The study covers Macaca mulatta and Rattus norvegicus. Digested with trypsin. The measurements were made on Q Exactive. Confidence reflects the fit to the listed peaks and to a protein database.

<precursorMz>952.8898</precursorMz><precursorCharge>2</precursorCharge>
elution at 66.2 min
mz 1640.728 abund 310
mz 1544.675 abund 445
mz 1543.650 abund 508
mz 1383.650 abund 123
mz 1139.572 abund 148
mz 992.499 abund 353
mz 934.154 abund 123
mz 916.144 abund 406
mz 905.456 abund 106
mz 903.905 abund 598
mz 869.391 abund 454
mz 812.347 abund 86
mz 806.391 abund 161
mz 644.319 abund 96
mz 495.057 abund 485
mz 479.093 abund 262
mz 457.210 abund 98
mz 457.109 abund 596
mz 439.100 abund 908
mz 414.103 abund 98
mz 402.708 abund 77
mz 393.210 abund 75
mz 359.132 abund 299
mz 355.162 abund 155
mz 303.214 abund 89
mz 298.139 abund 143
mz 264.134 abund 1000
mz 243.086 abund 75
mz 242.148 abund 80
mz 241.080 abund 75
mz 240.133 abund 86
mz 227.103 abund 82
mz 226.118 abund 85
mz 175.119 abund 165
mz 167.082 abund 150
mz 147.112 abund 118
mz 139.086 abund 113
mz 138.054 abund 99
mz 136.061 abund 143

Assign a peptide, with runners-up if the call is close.
S(+79.97)PPC(+57.02)EDFSVTGESEKR
Certainty: very high

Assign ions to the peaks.
167.082 = b2-H3PO4; 175.119 = y1; 264.134 = b3-H3PO4; 303.214 = y2; 806.391 = y7; 812.347 = y14-NH3++; 869.391 = y15++; 903.905 = precursor-H3PO4++; 905.456 = y8; 992.499 = y9; 1139.572 = y10; 1383.650 = y12; 1543.650 = y13; 1640.728 = y14

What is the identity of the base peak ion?
The ion at m/z 264.134 is b3-H3PO4, corresponding to the first 3 residues (SPP), charge 1+ after loss of phosphoric acid.